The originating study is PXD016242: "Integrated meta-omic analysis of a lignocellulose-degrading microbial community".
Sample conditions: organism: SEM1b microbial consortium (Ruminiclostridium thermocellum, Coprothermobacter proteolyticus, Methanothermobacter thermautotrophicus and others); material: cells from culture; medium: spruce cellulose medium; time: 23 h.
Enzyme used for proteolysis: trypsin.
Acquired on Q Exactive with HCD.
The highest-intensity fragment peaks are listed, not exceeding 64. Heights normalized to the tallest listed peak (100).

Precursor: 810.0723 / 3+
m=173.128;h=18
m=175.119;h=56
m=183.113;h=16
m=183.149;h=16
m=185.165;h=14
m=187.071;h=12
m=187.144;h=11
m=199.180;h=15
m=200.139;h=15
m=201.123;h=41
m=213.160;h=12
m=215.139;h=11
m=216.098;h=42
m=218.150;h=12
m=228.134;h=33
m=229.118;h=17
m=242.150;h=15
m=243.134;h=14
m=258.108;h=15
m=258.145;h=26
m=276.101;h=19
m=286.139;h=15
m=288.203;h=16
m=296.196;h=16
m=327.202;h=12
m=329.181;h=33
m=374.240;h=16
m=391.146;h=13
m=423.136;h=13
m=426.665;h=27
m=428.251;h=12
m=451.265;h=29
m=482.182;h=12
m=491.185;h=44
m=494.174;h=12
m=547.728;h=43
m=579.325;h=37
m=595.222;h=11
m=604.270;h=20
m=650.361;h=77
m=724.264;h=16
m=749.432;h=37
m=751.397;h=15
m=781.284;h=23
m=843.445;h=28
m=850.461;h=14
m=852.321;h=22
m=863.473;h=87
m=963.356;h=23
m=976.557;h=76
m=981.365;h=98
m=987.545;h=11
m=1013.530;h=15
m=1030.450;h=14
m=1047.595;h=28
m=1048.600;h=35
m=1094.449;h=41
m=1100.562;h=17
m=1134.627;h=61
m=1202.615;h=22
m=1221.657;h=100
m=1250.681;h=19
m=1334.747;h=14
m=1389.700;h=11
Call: M[+15.9949]QM[+15.9949]ATEGAELLSSALNVAQYLR
Est. probability: 99%
Modifications: oxidation on M1 and oxidation on M3
Error: +7.3 ppm
Explained intensity: 66%
Bonds covered: 20 of 21
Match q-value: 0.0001
Source protein: Arginine decarboxylase (COPRO5265_0657, B5Y8A8)
Organism: Coprothermobacter proteolyticus
Neutral mass: 2427.195 Da
Residues the ladder does not order: M1-Q2
Ions assigned:
ion	m/z
internal-LS-CO	173.128
y1	175.119
internal-LS-H2O	183.113
internal-EG	187.071
internal-LN-CO	200.139
internal-LS	201.123
internal-EL-CO	215.139
internal-LN	228.134
internal-EL	243.134
internal-EGA	258.108
b2	276.101
y2	288.203
internal-LNV	327.202
b3	423.136
y3	451.265
b4	494.174
y4	579.325
b5	595.222
y5	650.361
b6	724.264
y6	749.432
b7	781.284
b8	852.321
y7	863.473
b9-H2O	963.356
y8	976.557
b9	981.365
b10-CH4SO	1030.450
y9	1047.595
y9 13C	1048.600
b10	1094.449
y10	1134.627
y11	1221.657
y12	1334.747